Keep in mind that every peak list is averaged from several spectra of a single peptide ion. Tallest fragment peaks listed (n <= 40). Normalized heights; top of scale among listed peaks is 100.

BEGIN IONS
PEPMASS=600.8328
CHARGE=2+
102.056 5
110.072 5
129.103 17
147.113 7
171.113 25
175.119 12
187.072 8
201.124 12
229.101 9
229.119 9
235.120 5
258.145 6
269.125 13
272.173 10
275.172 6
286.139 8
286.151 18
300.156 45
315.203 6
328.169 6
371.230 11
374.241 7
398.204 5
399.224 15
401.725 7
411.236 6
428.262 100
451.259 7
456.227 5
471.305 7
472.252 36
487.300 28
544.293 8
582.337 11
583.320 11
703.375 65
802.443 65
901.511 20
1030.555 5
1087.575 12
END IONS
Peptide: LGEVVTDSKPR (confidence 0.99)
PTMs: none; Chemical formula: C51H89N15O18; Calculated mass: 1199.6510 Da
Peak labels: 703.375: y6, 802.443: y7, 300.156: b3, 487.300: y4, 171.113: b2, 901.511: y8, 399.224: b4, 175.119: y1, 201.124: internal VT, 1087.575: y10, 371.230: a4, 272.173: y2, 229.119: internal EV, 187.072: internal GE, 544.293: y10(2+), 286.139: internal GEV, 401.725: y7(2+), 451.259: y8(2+), 1030.555: y9, 102.056: imm E

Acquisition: The origin of the sample is Escherichia coli. Fragmented by HCD.